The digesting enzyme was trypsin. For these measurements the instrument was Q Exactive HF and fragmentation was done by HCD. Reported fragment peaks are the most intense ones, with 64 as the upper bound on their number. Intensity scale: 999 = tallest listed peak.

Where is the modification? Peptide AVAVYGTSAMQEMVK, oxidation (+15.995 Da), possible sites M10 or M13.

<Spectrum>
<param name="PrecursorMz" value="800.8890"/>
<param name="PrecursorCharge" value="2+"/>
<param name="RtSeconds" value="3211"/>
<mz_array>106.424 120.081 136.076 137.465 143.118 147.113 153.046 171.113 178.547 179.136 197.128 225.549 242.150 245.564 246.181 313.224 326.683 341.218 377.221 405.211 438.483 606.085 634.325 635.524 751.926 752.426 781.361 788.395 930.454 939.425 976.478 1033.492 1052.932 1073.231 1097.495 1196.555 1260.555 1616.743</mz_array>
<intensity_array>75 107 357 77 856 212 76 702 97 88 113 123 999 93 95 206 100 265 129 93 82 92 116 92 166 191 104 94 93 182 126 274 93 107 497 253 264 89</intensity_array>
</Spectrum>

Modification at M10 explains y3 at 377.221 and y5 at 634.325; modification at M13 does not. It is on M10, making the peptide AVAVYGTSAM(ox)QEMVK.

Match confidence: near certain, 99%
Peak annotations:
* 136.076 = Y immonium
* 143.118 = a2
* 147.113 = y1
* 171.113 = b2
* 242.150 = b3
* 246.181 = y2
* 313.224 = a4
* 341.218 = b4
* 377.221 = y3
* 634.325 = y5
* 781.361 = y6
* 788.395 = y7-CH4SO
* 939.425 = y8
* 976.478 = y9-CH4SO
* 1033.492 = y10-CH4SO
* 1097.495 = y10
* 1196.555 = y11-CH4SO
* 1260.555 = y11